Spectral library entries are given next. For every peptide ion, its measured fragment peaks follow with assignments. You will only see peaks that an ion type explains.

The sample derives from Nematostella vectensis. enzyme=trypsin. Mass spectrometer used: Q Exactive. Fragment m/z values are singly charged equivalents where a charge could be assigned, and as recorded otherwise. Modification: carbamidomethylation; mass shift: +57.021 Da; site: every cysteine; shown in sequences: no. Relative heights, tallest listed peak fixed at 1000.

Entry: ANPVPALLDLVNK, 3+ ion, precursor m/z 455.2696
(129.102, 333) (y1-H2O), (141.102, 155) (PA-CO internal), (147.113, 184) (y1), (169.061, 416) (b2-NH3), (169.097, 346) (PA internal), (169.134, 751) (PV-CO internal), (186.087, 522) (b2), (197.128, 369) (PV internal),
(201.123, 235) (LD-CO internal), (229.118, 329) (LD internal), (244.129, 144) (y2-NH3), (261.156, 766) (y2), (282.181, 329) (PAL internal), (283.140, 292) (b3), (311.172, 162) (NPV internal), (342.201, 214) (LLD internal),
(354.213, 224) (a4), (360.223, 381) (y3), (365.218, 201) (PVPA internal), (382.208, 386) (b4), (473.308, 426) (y4), (478.303, 146) (PVPAL internal), (510.292, 210) (PALLD internal), (550.298, 238) (b6),
(588.335, 1000) (y5), (663.378, 204) (b7), (701.418, 530) (y6), (814.500, 196) (y7), (982.592, 814) (y9)
How sure: confident, 99%